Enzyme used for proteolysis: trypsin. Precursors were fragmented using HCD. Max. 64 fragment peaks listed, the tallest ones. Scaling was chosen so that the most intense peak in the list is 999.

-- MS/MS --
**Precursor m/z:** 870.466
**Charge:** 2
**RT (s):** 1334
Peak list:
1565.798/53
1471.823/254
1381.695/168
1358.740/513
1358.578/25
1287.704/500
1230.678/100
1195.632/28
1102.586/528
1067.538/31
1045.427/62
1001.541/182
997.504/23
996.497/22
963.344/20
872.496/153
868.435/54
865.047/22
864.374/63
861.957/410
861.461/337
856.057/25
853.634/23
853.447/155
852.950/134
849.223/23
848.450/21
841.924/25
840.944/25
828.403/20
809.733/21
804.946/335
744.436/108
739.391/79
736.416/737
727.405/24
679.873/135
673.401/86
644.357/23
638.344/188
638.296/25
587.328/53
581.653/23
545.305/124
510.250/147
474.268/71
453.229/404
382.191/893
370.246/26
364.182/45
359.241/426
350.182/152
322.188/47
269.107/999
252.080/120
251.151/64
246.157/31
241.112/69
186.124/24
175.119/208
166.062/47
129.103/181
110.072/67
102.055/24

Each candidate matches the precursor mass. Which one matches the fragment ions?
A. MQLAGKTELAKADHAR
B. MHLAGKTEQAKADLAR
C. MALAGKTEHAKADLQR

Chosen: B (MHLAGKTEQAKADLAR). The number of matched b and y ions is 4 for A, 29 for B and 4 for C.

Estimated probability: 0.99
Peak labels: 175.119: y1 +R | 246.157: y2 +A | 359.241: y3 +L | 474.268: y4 +D | 545.305: y5 +A | 673.401: y6 +K | 744.436: y7 +A | 872.496: y8 +Q | 1001.541: y9 +E | 1102.586: y10 +T | 1230.678: y11 +K | 1287.704: y12 +G | 644.357: y12(2+) | 1358.740: y13 +A | 679.873: y13(2+) | 1471.823: y14 +L | 736.416: y14(2+) | 804.946: y15(2+) +H | 269.107: b2 +MH | 382.191: b3 +L | 453.229: b4 +A | 510.250: b5 +G | 638.344: b6 +K | 739.391: b7 +T | 868.435: b8 +E | 996.497: b9 +Q | 1067.538: b10 +A | 1195.632: b11 +K | 1381.695: b13 +AD | 727.405: y7-NH3 | 364.182: b3-H2O | 241.112: a2 | 861.461: prec-H2O(2+) | 861.957: prec-NH3(2+) | 186.124: int(GK) | 251.151: int(HL) | 322.188: int(HLA) | 370.246: int(LAGK) | 102.055: Imm-E | 110.072: Imm-H | 997.504: b9 M+1